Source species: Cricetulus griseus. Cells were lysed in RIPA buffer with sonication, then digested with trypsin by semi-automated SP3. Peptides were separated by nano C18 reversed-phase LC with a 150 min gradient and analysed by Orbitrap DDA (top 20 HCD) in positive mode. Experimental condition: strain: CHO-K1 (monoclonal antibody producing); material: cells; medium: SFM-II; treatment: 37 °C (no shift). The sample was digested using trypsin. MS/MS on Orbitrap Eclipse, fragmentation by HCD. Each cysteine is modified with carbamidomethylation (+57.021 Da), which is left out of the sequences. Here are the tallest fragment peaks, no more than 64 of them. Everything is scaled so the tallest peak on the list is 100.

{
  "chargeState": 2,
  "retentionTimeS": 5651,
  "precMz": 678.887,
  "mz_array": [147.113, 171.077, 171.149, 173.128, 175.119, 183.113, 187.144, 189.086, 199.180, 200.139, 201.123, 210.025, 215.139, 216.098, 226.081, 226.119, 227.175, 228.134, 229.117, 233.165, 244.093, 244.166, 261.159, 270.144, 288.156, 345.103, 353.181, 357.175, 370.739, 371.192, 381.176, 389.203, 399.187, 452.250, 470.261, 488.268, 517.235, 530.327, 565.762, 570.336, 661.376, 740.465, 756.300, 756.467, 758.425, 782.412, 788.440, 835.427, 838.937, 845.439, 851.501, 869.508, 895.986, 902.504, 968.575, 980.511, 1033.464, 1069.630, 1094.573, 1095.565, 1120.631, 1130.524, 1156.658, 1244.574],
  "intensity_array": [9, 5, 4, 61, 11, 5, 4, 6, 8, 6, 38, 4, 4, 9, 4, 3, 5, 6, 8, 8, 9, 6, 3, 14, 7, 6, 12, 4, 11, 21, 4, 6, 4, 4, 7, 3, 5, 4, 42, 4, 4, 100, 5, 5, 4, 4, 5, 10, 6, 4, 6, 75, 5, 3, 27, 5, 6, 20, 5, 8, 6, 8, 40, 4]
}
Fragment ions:
171.077 → int. ST-H2O
173.128 → a2
175.119 → y1
183.113 → b2-H2O
189.086 → int. ST
199.180 → int. IL-CO
201.123 → b2
227.175 → int. IL
229.117 → int. VE
270.144 → b3-H2O
288.156 → b3
370.739 → y6++
371.192 → b4-H2O
389.203 → b4
470.261 → b5-H2O
488.268 → b5
530.327 → y4
740.465 → y6
851.501 → y7-H2O
869.508 → y7
968.575 → y8
1069.630 → y9
1156.658 → y10
Candidate sequences: {"SLSTVEPIEILR": "99%"}
Molecular formula: C60H105N15O20; Calculated monoisotopic mass: 1355.7660 Da; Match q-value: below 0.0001; Order not shown by the fragments: S1-L2, P7-I8, E9-L11